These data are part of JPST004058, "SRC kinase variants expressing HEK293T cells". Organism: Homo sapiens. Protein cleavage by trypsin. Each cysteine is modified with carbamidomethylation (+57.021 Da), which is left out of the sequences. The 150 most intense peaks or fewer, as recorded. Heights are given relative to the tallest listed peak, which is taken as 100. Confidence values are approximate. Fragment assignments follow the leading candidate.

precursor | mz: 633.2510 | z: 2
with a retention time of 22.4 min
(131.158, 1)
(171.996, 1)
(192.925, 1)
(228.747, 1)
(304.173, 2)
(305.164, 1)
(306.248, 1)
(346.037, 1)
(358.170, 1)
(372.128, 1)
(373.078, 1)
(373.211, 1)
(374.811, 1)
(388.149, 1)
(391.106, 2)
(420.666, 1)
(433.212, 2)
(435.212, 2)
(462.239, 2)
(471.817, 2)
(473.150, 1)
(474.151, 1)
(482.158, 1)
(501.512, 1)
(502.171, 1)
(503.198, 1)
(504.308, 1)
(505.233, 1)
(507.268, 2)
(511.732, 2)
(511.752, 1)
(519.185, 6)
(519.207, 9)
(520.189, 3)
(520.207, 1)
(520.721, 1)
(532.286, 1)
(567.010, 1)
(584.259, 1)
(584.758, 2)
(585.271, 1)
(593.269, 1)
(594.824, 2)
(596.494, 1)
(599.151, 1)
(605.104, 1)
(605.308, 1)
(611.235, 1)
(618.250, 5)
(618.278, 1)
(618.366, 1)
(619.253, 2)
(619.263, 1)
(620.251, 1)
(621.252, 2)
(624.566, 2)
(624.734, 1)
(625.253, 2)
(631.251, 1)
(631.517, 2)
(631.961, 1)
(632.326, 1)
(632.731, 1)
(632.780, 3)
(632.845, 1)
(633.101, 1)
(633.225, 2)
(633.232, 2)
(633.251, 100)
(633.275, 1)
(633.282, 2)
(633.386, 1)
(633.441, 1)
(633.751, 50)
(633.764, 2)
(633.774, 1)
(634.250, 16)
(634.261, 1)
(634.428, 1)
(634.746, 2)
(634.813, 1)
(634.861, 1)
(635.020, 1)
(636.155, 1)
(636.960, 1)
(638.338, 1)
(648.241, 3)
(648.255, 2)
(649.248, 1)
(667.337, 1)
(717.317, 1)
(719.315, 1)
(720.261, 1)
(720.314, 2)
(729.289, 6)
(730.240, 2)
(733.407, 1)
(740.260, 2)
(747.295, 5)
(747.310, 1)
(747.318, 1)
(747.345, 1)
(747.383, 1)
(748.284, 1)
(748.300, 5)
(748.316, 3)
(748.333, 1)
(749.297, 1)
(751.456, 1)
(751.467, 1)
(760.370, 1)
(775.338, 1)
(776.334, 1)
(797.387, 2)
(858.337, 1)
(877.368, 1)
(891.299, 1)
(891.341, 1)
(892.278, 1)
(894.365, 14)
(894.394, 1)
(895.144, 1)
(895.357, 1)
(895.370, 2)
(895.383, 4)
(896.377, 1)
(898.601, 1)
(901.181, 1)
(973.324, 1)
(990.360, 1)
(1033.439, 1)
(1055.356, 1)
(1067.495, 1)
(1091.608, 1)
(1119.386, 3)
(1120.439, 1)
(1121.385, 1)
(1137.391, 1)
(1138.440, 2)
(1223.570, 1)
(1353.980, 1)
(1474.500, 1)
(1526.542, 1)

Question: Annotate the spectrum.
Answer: y3 +Y[Phospho]EK 519.185, y4 +V 618.250, y5 +E 747.295, y6 +F 894.365, y7++ +K 511.732, b2 +Y[Phospho]K 372.128, b3 +F 519.207, b4 +E 648.241, b5 +V 747.310, b7 +Y[Phospho]E 1119.386, b3-NH3 502.171, b5-H2O 729.289, b6-NH3 973.324, a4 620.251, a5 719.315, prec-H3PO4++ 584.259, prec-NH3++ 624.734, prec++ 633.251, y3 isotope 520.189, b3 isotope 520.207, prec-H3PO4++ isotope 584.758, y4 isotope 619.253, b4 isotope 649.248

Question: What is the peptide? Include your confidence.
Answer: Y[Phospho]KFEVY[Phospho]EK
How sure: 0.99
Other contenders: nothing close

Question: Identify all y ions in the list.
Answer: y3, y4, y5, y6 and y7.